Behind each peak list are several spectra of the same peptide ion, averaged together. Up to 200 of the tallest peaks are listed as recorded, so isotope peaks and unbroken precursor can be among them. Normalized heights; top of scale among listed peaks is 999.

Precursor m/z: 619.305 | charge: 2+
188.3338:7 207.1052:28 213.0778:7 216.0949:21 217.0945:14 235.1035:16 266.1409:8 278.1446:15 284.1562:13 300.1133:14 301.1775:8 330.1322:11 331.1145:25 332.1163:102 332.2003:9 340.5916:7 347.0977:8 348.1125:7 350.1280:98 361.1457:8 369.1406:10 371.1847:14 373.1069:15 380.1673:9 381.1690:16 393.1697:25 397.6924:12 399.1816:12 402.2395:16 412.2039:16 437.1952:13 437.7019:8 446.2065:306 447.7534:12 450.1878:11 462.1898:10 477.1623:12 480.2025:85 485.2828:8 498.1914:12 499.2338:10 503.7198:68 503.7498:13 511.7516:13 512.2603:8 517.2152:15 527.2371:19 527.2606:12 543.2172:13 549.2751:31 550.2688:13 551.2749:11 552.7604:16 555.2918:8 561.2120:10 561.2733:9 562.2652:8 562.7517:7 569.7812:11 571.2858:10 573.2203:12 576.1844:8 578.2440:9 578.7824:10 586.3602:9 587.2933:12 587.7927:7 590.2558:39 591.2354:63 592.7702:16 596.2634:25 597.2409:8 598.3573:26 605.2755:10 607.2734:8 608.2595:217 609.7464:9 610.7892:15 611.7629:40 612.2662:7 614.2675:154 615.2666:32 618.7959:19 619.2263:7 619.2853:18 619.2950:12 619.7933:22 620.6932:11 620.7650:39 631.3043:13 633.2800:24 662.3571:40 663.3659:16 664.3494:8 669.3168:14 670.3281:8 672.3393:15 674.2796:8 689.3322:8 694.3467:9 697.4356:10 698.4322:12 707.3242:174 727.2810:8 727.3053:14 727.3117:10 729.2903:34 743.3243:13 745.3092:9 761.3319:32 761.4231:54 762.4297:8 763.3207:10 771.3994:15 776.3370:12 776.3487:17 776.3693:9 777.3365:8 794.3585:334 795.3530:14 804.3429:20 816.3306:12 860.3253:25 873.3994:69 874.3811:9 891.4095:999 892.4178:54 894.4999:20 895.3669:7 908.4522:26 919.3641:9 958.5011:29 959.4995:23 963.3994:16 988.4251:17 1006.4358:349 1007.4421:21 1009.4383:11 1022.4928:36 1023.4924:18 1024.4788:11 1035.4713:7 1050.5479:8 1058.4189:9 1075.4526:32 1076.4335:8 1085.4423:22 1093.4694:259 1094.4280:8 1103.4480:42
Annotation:
- y4, 402.2395
- y5, 549.2751
- y6, 662.3571
- y7, 761.4231
- y8, 908.4522
- y9, 1022.4928
- y9++, 511.7516
- b2, 216.0949
- b3, 330.1322
- b4, 477.1623
- y5-CH4SO, 485.2828
- y6-CH4SO, 598.3573
- y9-CH4SO, 958.5011
- prec-CH4SO++, 587.2933
- prec-NH3++, 610.7892
- prec++, 619.2950
- internal NM(ox)V, 361.1457
- y9++ iso1, 512.2603
- y5 iso1, 550.2688
- prec-CH4SO++ iso1, 587.7927
- y6 iso1, 663.3659
- y7 iso1, 762.4297
- y9-CH4SO iso1, 959.4995
- y9 iso1, 1023.4924
- y9 iso2, 1024.4788
Likeliest peptide: SQNM(ox)VLM(ox)GGLR, firm
Elemental formula: C49H88N16O17S2 | Calculated monoisotopic mass: 1236.5955 Da | Cleavages seen: 6 of 10

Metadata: The sample material stems from Zea mays. Fragmentation = CID.